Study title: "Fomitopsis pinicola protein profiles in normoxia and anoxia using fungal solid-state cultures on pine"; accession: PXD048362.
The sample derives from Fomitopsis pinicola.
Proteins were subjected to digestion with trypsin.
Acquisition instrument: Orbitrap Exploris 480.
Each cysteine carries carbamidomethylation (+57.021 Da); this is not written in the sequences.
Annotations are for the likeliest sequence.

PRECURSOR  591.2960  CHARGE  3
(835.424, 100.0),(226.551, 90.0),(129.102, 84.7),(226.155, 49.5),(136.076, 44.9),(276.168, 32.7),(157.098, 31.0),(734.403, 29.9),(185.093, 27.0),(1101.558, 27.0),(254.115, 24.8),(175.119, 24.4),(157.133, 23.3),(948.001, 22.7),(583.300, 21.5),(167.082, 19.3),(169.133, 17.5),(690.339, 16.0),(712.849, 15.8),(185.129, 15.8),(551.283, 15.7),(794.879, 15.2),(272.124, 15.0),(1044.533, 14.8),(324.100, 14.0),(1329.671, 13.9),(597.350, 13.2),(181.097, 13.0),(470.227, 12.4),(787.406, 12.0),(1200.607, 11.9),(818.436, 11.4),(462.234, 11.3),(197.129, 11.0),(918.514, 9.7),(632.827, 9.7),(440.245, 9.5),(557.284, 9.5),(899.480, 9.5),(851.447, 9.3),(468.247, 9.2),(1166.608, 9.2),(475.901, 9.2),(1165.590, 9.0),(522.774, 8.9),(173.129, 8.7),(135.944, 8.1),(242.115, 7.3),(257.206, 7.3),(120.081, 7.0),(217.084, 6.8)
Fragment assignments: {"175.119": "y1", "597.350": "y5", "734.403": "y6", "1165.590": "y10", "583.300": "y10^2+", "632.827": "y11^2+", "712.849": "y12^2+", "185.129": "b2", "157.133": "a2", "136.076": "immonium Y"}
Proposed peptide: IAYCVSCAIHSHVVR (99%)
Modified residues: only the fixed ones
Elemental formula: C76H122N24O21S2
Calculated monoisotopic mass: 1770.8658 Da
Error: +0.2 ppm
Intensity explained: 20%
Neutral mass: 1770.866 Da
Order not fixed by the main ion series: I1-A2, S6-I9, S11-V14